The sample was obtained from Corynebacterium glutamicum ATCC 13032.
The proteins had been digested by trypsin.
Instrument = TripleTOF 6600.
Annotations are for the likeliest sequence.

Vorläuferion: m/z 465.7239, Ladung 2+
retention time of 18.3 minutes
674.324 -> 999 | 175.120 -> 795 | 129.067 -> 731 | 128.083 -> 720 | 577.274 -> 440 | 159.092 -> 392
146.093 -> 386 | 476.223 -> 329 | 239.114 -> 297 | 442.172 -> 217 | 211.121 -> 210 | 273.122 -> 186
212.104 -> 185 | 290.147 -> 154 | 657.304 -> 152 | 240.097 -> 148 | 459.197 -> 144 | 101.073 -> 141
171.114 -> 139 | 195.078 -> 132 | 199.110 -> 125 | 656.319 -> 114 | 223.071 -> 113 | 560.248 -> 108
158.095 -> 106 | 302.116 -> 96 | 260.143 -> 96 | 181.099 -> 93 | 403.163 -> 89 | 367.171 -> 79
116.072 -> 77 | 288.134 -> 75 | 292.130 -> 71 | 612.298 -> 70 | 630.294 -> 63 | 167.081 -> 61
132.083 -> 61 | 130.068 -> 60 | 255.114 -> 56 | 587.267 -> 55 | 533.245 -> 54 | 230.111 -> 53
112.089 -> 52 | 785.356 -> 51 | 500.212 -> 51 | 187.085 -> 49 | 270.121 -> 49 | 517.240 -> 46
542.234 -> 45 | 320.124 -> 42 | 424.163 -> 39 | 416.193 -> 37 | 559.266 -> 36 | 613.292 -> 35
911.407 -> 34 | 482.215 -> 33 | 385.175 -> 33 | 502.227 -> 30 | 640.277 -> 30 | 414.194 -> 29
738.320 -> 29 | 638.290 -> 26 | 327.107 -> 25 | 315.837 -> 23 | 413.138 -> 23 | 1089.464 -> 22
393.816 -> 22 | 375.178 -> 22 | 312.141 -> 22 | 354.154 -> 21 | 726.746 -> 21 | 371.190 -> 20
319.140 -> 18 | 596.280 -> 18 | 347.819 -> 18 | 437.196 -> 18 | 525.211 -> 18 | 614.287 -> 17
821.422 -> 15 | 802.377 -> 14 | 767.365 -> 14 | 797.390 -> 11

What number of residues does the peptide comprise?
Residues: 7.

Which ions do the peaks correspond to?
175.120 is y1 +R; 290.147 is y2 +D; 476.223 is y3 +W; 577.274 is y4 +T; 674.324 is y5 +P; 802.377 is y6 +Q; 158.095 is y1-NH3; 273.122 is y2-NH3; 459.197 is y3-NH3; 559.266 is y4-H2O; 560.248 is y4-NH3; 656.319 is y5-H2O; 657.304 is y5-NH3; 785.356 is y6-NH3; 239.114 is b2-H2O; 240.097 is b2-NH3; 738.320 is b6-H2O; 101.073 is a1; 171.114 is PT-CO internal; 181.099 is PT-H2O internal; 199.110 is PT internal; 288.134 is TW internal; 302.116 is WD internal; 403.163 is TWD internal; 500.212 is PTWD internal; 159.092 is W immonium

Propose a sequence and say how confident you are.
{"QQPTWDR": "confident"}

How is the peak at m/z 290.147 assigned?
The ion y2 accounts for m/z 290.147: the last 2 residues (DR), charge 1+.

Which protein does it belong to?
Phospho-2-dehydro-3-deoxyheptonate aldolase (Cgl2178, Q8NNL5), residues 36 to 42.

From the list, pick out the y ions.
y1, y2, y3, y4, y5 and y6.